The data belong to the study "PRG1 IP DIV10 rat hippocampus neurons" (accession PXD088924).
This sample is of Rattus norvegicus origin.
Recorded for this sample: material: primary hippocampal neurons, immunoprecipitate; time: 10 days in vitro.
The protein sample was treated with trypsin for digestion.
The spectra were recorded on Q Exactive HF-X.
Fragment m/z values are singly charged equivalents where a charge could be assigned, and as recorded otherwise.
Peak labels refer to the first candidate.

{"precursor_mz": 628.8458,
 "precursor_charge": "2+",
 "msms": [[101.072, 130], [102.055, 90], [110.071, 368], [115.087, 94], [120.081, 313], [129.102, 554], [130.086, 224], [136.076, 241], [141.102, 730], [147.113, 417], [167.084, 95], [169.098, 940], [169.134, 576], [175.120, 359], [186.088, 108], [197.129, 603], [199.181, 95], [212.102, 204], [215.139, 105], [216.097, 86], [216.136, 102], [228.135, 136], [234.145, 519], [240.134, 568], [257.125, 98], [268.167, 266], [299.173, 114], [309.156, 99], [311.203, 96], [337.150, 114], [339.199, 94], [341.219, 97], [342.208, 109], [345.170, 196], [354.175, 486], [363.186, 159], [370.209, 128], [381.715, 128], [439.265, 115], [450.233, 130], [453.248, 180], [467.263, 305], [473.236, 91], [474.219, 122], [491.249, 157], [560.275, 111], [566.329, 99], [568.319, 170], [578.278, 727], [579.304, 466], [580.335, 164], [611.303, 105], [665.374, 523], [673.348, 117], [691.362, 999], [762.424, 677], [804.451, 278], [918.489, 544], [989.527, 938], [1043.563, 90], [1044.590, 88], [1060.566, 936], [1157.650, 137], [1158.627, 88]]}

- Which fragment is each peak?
  147.113 [y1], 234.145 [y2], 363.186 [y3], 491.249 [y4], 578.278 [y5], 691.362 [y6], 804.451 [y7], 918.489 [y8], 989.527 [y9], 1060.566 [y10], 197.129 [b2], 268.167 [b3], 339.199 [b4], 453.248 [b5], 566.329 [b6], 129.102 [y1-H2O], 130.086 [y1-NH3], 216.136 [y2-H2O], 473.236 [y4-H2O], 474.219 [y4-NH3], 673.348 [y6-H2O], 169.134 [a2], 141.102 [PA-CO internal], 169.098 [PA internal], 186.088 [AN internal], 216.097 [SQ internal], 228.135 [NI internal], 240.134 [PAA internal], 257.125 [AAN internal], 299.173 [ANI internal], 341.219 [NIL internal], 354.175 [PAAN internal], 370.209 [AANI internal], 467.263 [PAANI internal], 101.072 [immonium Q], 102.055 [immonium E]

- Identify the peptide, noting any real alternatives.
  VPAANILSQESK
Confidence: 99%
Not ruled out: -

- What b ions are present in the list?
  b2, b3, b4, b5 and b6.

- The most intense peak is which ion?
  m/z 691.362: y6, the last 6 residues (LSQESK), charge 1+.